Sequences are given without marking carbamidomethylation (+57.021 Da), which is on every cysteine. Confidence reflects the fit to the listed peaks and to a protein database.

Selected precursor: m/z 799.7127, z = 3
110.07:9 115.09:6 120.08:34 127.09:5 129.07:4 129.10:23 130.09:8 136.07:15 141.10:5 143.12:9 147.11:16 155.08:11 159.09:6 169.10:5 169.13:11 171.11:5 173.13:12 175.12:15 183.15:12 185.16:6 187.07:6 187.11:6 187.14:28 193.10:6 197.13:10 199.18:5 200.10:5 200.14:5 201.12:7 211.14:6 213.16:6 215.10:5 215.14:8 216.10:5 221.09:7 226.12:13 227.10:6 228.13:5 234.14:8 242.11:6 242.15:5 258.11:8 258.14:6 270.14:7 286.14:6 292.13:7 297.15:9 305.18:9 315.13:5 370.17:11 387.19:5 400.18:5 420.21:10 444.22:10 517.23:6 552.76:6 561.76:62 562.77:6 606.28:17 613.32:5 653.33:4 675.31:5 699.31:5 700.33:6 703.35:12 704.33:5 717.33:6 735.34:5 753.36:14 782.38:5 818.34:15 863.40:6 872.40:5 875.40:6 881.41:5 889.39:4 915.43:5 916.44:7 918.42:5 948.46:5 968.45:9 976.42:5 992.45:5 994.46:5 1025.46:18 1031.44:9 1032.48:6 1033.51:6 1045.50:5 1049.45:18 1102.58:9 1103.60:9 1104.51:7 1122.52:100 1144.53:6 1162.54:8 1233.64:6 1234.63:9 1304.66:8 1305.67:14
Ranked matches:
* SSLSCSLQEGLIPGSQFWDASK, firm
Molecular formula: C104H161N27O36S; Precursor error: -6.5 ppm; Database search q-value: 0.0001; Protein match: DNA mismatch repair protein Msh6 (MSH6, P52701); Measured neutral mass: 2396.116 Da
Assigned peaks: 147.11 is y1 | 234.14 is y2 | 305.18 is y3 | 420.21 is y4 | 606.28 is y5 | 753.36 is y6 | 881.41 is y7 | 968.45 is y8 | 1025.46 is y9 | 1122.52 is y10 | 561.76 is y10(2+) | 703.35 is y13(2+) | 735.34 is b7 | 863.40 is b8 | 992.45 is b9 | 1049.45 is b10 | 1162.54 is b11 | 129.10 is y1-18 | 130.09 is y1-17 | 1104.51 is y10-18 | 552.76 is y10-18(2+) | 270.14 is b3-18 | 717.33 is b7-18 | 1031.44 is b10-18 | 1144.53 is b11-18 | 127.09 is int PG-28 | 143.12 is int GL-28 | 155.08 is int PG | 171.11 is int GL | 173.13 is int SL-28 | 183.15 is int IP-28 | 187.07 is int EG | 201.12 is int SL | 211.14 is int IP | 216.10 is int SQ | 242.11 is int PGS | 242.15 is int LQ | 258.11 is int QE | 315.13 is int QEG | 370.17 is int PGSQ | 120.08 is immonium F | 159.09 is immonium W

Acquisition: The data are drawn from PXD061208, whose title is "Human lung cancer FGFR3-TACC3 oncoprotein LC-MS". The material is from Homo sapiens. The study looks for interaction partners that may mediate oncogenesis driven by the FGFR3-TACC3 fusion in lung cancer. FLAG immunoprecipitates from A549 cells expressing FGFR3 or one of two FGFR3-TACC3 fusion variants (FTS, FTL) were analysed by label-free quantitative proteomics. Conditions of this sample: strain: A549; material: cell lysate immunoprecipitate; extract: anti-FLAG immunoprecipitation. Proteolysis was carried out with trypsin. Fragmentation: HCD; instrument: Orbitrap Exploris 480.